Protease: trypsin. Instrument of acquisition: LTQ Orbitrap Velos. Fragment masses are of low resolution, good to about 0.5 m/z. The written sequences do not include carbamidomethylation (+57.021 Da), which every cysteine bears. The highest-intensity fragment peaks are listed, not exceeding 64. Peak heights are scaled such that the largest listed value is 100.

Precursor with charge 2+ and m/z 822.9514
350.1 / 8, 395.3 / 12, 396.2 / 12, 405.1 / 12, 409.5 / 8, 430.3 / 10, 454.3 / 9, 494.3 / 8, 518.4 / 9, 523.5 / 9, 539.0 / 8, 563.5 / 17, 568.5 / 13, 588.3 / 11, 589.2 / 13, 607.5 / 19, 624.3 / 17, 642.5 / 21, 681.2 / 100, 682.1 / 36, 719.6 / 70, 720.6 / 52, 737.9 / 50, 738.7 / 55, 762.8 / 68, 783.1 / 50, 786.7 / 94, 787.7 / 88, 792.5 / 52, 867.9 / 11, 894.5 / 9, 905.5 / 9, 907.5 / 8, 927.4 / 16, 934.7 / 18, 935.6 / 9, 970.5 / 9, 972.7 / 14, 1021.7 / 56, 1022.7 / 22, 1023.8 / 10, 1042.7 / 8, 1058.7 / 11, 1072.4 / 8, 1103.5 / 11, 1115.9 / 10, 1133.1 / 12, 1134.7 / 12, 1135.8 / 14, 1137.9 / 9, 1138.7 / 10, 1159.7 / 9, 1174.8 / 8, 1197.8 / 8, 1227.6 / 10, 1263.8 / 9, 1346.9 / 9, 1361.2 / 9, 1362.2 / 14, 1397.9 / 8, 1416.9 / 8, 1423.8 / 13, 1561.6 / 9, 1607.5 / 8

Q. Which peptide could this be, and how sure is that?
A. {"IGNPEISSKPVQFTK": "confident"}

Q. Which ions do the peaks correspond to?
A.
395.3 → y3 +FTK
523.5 → y4 +Q
719.6 → y6 +PV
934.7 → y8 +SK
1021.7 → y9 +S
1134.7 → y10 +I
1263.8 → y11 +E
681.2 → y12 2+ +P
737.9 → y13 2+ +N
624.3 → b6
1397.9 → b13
494.3 → b5-NH3
607.5 → b6-NH3
935.6 → y8 iso1
1022.7 → y9 iso1

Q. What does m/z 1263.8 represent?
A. The peak at m/z 1263.8 is y11: the last 11 residues (EISSKPVQFTK), charge 1+.

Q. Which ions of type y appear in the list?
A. y3, y4, y6, y8, y9, y10, y11, y12 and y13.

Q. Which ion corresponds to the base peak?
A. The ion observed at m/z 681.2 is y12 2+. It represents the last 12 residues (PEISSKPVQFTK), charge 2+.